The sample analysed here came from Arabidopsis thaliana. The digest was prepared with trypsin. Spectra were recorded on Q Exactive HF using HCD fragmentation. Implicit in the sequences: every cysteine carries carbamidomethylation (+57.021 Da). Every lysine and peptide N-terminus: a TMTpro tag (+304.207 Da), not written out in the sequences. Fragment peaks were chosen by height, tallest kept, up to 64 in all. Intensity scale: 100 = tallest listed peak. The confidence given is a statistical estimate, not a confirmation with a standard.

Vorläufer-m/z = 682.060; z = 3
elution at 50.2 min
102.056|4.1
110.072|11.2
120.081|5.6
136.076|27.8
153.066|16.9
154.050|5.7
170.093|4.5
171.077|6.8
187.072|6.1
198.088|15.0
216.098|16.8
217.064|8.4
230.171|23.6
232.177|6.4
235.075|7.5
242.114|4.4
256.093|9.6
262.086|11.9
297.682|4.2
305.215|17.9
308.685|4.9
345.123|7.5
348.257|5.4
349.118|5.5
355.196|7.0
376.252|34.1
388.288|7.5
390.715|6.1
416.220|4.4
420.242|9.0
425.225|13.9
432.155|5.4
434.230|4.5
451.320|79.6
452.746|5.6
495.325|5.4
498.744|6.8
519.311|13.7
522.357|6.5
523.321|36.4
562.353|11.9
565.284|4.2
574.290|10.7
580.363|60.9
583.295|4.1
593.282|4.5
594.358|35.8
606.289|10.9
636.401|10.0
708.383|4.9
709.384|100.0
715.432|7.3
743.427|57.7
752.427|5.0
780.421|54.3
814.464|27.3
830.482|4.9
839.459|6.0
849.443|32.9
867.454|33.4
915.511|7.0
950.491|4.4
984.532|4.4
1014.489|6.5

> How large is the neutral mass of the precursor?
Result 2043.158 Da; calc: (m/z − 1.00728) × 3.

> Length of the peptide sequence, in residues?
14 amino acid residues.

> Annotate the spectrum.
451.320 y1 +K
522.357 y2 +A
636.401 y3 +N
830.482 y5 +GH
420.242 b1 +D
519.311 b2 +V
715.432 b4 +PV
915.511 b6 +EA
984.532 b7-H2O
102.056 Imm-E
110.072 Imm-H
305.215 tag ion

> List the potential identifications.
DVPVEASIVGHNAK
Confidence: 0.99
Probably mixed in: AFADASM[Oxidation]NTAYEK (3+, m/z 681.68): b2 523.321, y2 580.363, b3 594.358, b4 709.384, y3 743.427, b5 780.421, y4 814.464, b6 867.454, b7 1014.489